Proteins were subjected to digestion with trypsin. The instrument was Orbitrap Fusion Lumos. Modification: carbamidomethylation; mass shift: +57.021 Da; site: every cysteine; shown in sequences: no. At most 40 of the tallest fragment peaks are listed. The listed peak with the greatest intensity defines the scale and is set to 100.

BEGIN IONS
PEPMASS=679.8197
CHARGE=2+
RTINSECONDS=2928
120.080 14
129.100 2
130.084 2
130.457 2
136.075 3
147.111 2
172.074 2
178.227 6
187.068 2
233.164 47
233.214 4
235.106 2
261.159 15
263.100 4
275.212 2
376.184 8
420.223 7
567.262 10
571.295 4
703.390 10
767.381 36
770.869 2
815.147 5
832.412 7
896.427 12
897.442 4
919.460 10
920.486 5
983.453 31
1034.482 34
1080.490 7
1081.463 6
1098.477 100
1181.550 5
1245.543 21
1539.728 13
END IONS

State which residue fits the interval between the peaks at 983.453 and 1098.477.
They sit 115.024 apart, and that matches aspartate (D) (residue mass 115.027).

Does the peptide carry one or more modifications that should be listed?
Reportable modification: yes; oxidation on M8.

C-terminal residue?
Lysine (K)

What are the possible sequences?
LFDSESLM[+15.9949]CLK
Assignment confidence: 0.99
Runners-up: none

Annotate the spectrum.
1098.477: y9, 233.164: a2, 767.381: y6, 1034.482: y9-CH4SO, 983.453: y8, 1245.543: y10, 261.159: b2, 120.080: imm F, 896.427: y7, 567.262: y4, 376.184: b3, 420.223: y3, 1081.463: y9-NH3, 1181.550: y10-CH4SO, 263.100: internal-FD, 235.106: internal-FD-CO, 147.111: y1, 130.084: y1-NH3

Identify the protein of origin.
Eukaryotic translation initiation factor 3 subunit I (eIF3i, O02195), residues 216 to 226.

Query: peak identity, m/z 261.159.
m/z 261.159: b2, the first 2 residues (LF), charge 1+.

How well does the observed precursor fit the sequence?
theoretical_mz=679.8202; error=-0.7 ppm.

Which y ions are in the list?
y1, y3, y4, y6, y7, y8, y9 and y10.